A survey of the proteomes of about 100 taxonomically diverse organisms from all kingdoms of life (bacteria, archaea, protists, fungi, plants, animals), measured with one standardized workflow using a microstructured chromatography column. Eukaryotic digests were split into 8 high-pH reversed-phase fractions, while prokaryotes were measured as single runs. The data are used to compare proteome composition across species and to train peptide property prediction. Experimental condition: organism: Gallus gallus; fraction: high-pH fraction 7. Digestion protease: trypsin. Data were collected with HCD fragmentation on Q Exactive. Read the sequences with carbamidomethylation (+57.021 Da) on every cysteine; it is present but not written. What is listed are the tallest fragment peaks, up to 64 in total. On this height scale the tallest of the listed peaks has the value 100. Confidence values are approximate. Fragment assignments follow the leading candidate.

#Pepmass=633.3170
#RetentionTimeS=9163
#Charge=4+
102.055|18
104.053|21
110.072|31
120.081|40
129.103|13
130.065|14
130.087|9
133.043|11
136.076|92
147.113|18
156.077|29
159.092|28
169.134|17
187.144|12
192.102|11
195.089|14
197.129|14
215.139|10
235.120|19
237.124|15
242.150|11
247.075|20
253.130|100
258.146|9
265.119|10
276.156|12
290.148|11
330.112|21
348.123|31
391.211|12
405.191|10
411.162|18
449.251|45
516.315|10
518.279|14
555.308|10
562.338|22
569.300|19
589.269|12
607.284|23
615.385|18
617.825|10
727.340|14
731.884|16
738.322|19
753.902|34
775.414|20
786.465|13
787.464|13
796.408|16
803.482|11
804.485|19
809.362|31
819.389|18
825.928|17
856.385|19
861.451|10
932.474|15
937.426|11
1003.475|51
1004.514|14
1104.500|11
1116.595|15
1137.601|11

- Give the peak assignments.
  753.90	y13++
110.07	imm H
809.36	b8
159.09	imm W
607.28	b6
104.05	imm M
738.32	b7
819.39	y6
102.06	imm E
147.11	y1
411.16	b4
825.93	y15++
932.47	y7
1116.60	y9
518.28	y4
129.10	y1-H2O
391.21	int. GHPV
276.16	y2
589.27	b6-H2O
937.43	b10
861.45	y16++
130.09	y1-NH3
258.15	y2-H2O

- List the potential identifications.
    TDGHPVMAAGSPVGHIALWDLEEK - 99%

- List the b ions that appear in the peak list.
  b4, b6, b7, b8 and b10.

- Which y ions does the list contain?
  y1, y2, y4, y6, y7, y9, y13, y15 and y16.